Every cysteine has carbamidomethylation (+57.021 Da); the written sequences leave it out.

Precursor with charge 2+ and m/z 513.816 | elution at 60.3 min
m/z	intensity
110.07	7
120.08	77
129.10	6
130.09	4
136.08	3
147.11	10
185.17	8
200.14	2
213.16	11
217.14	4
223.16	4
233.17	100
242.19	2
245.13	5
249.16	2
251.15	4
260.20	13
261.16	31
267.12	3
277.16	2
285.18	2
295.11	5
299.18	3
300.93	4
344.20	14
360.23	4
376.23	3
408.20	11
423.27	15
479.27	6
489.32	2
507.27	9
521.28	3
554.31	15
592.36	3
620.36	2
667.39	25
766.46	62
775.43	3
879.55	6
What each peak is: 147.11 = y1, 260.20 = y2, 423.27 = y3, 554.31 = y4, 667.39 = y5, 766.46 = y6, 879.55 = y7, 261.16 = b2, 360.23 = b3, 129.10 = y1-H2O, 130.09 = y1-NH3, 242.19 = y2-H2O, 233.17 = a2, 185.17 = int. IV-CO, 213.16 = int. IV, 217.14 = int. LM-CO, 245.13 = int. LM, 249.16 = int. YL-CO, 267.12 = int. MY-CO, 277.16 = int. YL, 295.11 = int. MY, 344.20 = int. VLM, 408.20 = int. LMY, 507.27 = int. VLMY, 521.28 = int. LMYL, 120.08 = imm(F), 136.08 = imm(Y)
Best match: FIVLMYLK, 0.99
PTMs: none
Formula: C52H83N9O10S
Theoretical neutral mass: 1025.5984 Da
Bond coverage: 7 of 7
Neutral mass: 1025.617 Da

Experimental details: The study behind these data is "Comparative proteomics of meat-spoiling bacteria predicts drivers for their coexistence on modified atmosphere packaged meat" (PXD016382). Experimental condition: material: bacterial cells; medium: meat simulation medium; time: exponential growth phase. Enzyme: trypsin. MS/MS on Q Exactive HF-X, fragmentation by HCD.